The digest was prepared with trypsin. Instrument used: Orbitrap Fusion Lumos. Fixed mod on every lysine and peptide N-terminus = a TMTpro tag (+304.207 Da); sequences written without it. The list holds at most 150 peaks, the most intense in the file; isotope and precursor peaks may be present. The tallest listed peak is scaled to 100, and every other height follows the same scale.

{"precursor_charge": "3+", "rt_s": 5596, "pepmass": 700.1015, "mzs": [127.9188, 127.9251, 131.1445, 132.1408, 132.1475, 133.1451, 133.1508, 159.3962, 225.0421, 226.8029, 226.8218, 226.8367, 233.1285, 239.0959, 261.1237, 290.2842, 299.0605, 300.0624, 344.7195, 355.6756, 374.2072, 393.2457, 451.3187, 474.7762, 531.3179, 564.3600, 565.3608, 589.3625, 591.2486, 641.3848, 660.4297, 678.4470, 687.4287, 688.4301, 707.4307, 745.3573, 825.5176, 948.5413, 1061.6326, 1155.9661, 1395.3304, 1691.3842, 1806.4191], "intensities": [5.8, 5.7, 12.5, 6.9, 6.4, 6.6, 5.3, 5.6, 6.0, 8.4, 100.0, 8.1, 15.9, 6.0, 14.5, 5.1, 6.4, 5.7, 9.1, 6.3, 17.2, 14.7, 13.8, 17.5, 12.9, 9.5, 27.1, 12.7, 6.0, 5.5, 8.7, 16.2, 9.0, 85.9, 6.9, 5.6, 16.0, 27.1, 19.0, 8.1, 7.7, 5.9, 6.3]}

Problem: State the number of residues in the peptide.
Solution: 13 residues in total.

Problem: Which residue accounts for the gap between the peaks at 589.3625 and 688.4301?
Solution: The gap is 99.0676, which matches valine (V), residue mass 99.0684.

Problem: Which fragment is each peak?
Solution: 131.14 = reporter, 132.14 = reporter, 132.15 = reporter, 133.15 = reporter, 133.15 = reporter, 374.21 = internal PYI, 451.32 = y1, 565.36 = y2, 589.36 = b3, 678.45 = y3, 688.43 = b4, 825.52 = y4, 948.54 = b6, 1061.63 = b7

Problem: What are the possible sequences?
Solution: QVGVPYIIVFLNK (confidence 0.99)

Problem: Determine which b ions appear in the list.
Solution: b3, b4, b6 and b7.

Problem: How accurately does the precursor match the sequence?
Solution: The m/z should be 700.1022 in theory, so the error is -1.0 ppm.